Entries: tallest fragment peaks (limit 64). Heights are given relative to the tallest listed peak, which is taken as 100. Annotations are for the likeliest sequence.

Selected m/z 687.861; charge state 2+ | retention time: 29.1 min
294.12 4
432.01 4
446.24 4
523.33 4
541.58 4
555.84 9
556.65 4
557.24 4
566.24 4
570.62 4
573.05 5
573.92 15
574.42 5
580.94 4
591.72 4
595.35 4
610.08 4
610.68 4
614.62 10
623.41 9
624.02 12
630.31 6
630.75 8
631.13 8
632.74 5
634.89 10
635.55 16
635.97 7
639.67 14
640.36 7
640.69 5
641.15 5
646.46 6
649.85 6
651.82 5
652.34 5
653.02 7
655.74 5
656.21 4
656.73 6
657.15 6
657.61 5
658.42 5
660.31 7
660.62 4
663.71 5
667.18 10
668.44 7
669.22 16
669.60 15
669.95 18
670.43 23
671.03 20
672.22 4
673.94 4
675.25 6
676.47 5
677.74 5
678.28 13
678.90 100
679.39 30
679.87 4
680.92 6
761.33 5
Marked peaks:
623.41,y_10++
646.46,y_5
678.90,precursor-H2O++
761.33,y_6
Possible sequences:
* ENIEKDIEKEK	very likely
Share of listed intensity explained: 21%; Cleavages seen: 3 of 10; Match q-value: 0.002; Order taken from the database: N2-K5, I7-K11

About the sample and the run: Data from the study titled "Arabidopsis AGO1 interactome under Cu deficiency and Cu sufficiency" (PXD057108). Material from Arabidopsis thaliana was analysed. Seedlings grown 12 days on Cu-sufficient or Cu-deficient plates; TST-AGO1 complexes purified on Strep-Tactin XT; short SDS-PAGE, in-gel trypsin digestion, C18 desalting; nanoLC C18 60 min gradient, Orbitrap Fusion positive DDA Top50 with CID ion-trap MS/MS. Experimental condition: strain: Col-0; material: seedlings; time: 12 days growth; extract: Strep-Tactin affinity purification of TST-AGO1 complexes. enzyme=trypsin. The measurements used Orbitrap Fusion as the mass spectrometer and CID for fragmentation. The fragment scans are low resolution (about ±0.5 m/z).